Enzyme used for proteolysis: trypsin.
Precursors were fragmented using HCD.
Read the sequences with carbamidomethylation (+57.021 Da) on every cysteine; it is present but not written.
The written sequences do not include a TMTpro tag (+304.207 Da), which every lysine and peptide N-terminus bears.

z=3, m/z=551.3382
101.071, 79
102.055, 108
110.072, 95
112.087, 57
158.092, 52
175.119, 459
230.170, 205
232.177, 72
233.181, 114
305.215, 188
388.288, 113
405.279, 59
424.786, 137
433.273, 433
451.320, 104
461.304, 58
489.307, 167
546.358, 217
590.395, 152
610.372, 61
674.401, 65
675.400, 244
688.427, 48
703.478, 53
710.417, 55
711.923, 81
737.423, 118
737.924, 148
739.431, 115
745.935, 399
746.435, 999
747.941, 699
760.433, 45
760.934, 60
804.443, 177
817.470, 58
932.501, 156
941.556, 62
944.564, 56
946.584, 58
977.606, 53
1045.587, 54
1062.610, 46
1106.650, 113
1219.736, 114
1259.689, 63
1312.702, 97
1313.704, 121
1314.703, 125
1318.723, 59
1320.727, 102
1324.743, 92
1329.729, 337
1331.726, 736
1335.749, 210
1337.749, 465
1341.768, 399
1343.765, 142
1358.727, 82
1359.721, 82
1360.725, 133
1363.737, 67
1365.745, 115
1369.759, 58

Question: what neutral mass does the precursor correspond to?
Multiplying (m/z − 1.00728) by 3 gives a neutral mass of 1650.993 Da.

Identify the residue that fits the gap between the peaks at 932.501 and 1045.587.
They sit 113.086 apart, and that matches leucine or isoleucine (L/I) (residue mass 113.084).

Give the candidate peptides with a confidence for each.
  QIEEQIKR	almost certain, 99%

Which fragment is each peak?
175.119	y1
424.786	y4^2
977.606	y5
489.307	y5^2
1106.650	y6
1219.736	y7
610.372	y7^2
433.273	b1
546.358	b2
675.400	b3
804.443	b4
932.501	b5
1045.587	b6
158.092	y1-17
590.395	y2-17
703.478	y3-17
405.279	a1
101.071	imm(Q)
102.055	imm(E)
112.087	imm(R-17)
305.215	cleaved tag

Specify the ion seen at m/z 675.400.
Assignment for m/z 675.400: b3, i.e. the first 3 residues (QIE), charge 1+.

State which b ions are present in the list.
b1, b2, b3, b4, b5 and b6.